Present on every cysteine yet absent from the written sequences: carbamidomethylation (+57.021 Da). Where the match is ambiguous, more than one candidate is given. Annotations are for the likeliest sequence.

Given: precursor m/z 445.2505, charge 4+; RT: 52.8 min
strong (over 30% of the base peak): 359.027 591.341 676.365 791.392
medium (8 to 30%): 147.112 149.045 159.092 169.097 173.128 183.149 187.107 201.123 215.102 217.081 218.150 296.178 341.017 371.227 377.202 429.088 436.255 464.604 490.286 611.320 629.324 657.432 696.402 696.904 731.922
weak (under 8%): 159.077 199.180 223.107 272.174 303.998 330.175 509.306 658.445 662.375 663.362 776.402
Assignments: {"147.112": "y1", "218.150": "y2", "696.402": "y12++", "464.604": "y12+++", "731.922": "y13++", "201.123": "b2", "173.128": "a2", "696.904": "y12++ isotope"}
Candidate sequences:
#1 VTDAPIHITRDELVAK | 90%
Modifications: none | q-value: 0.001 | Taxon: Bos taurus | Order not shown by the fragments: V1-T2, P5-V14
Probably mixed in: VDWLTEK (2+), giving b2 215.102, y3 377.202, y4 490.286, y5 676.365, y6 791.392

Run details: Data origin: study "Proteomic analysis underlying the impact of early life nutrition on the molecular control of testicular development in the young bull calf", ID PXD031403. Organism(s): Bos taurus. Holstein bull calves were fed a high or moderate plane of nutrition for the first 12 weeks of life. Testes parenchyma proteomes were compared to see how early life nutrition affects testicular development. Sample details: material: testes parenchyma. Enzyme used for proteolysis: trypsin. Mass spectrometer: Q Exactive. Fragmentation method: HCD.